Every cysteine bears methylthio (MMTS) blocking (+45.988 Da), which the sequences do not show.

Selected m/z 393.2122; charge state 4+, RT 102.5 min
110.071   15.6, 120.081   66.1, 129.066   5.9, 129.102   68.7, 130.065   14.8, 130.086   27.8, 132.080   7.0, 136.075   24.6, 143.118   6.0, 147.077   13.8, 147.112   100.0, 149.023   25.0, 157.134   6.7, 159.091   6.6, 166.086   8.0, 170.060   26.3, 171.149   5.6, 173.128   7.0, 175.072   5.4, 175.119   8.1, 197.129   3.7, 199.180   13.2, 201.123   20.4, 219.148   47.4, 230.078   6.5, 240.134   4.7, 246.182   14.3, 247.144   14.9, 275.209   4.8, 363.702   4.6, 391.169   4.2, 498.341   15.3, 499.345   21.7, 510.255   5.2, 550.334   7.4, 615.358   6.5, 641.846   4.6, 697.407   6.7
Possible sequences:
1. ISSNDLDKFFQKK [0.99]
Modified residues: none; Chemical formula: C71H112N18O22; Mass error: -0.1 ppm; Backbone bonds with an ion: 6 of 12; Source protein: Nucleoporin NUP49/NSP49 (NUP49, Q02199); Residues: 364-376; Observed mass: 1568.820 Da
Peak identities:
y1 147.112
y2 275.209
y4 550.334
y5 697.407
y10++ 641.846
b2 201.123
y1-H2O 129.102
y1-NH3 130.086
a2 173.128
imm(F) 120.081

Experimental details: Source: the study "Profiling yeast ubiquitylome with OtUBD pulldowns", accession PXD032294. Material from Saccharomyces cerevisiae was analysed. Conditions of this sample: material: whole cell lysate, affinity pulldown eluate; medium: YPD; time: mid-exponential phase. The proteins had been digested by trypsin. Run on Q Exactive.